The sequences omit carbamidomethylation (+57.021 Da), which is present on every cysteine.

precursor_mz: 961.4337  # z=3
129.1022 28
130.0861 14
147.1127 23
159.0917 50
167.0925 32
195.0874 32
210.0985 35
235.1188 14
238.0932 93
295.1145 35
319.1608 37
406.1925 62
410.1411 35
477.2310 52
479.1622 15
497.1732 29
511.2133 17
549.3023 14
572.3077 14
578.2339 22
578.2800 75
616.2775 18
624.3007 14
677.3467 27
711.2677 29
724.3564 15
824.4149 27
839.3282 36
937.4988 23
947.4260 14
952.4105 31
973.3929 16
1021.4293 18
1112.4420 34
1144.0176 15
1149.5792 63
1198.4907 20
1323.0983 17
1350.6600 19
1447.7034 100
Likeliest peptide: [+43.0058]-GHGDSVDQLCWHPSNPDLFVTASGDK
Conf.: near certain
PTMs: carbamylation on the N-terminus
Chemical formula: C123H180N36O43S
Mass error: +2.3 ppm
Share of listed intensity explained: 92%
Cleavages seen: 20 of 25
From protein: THO complex subunit 3 (THOC3, Q96J01)
Annotated peaks: [(129.1022, "y1-H2O+"), (130.0861, "y1-NH3+"), (147.1127, "y1+"), (159.0917, "W immonium"), (195.0874, "y4-NH3++"), (210.0985, "a2+"), (235.1188, "internal HP"), (238.0932, "b2+"), (295.1145, "b3+"), (319.1608, "y3+"), (406.1925, "y4+"), (410.1411, "b4+"), (477.2310, "y5+"), (479.1622, "b5-H2O+"), (497.1732, "b5+"), (511.2133, "internal PSNPD"), (572.3077, "internal PDLFV"), (578.2339, "b6-H2O+"), (578.2800, "y6+"), (624.3007, "internal PSNPDL"), (677.3467, "y7+"), (711.2677, "b7+"), (724.3564, "y14++"), (824.4149, "y8+"), (839.3282, "b8+"), (937.4988, "y9+"), (952.4105, "b9+"), (973.3929, "b17++"), (1021.4293, "b18-NH3++"), (1112.4420, "b10+"), (1144.0176, "y20++"), (1149.5792, "y11+"), (1323.0983, "y24++"), (1350.6600, "y13+"), (1447.7034, "y14+")]

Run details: Organism: Homo sapiens. Sample conditions: clinical group: histologically normal; time: adult; material: monocytes; extract: basic reversed-phase peptide fractionation; method: basic reversed-phase fractionation, LTQ Orbitrap Elite; fraction: 11. The protease here was trypsin. Ions fragmented via HCD.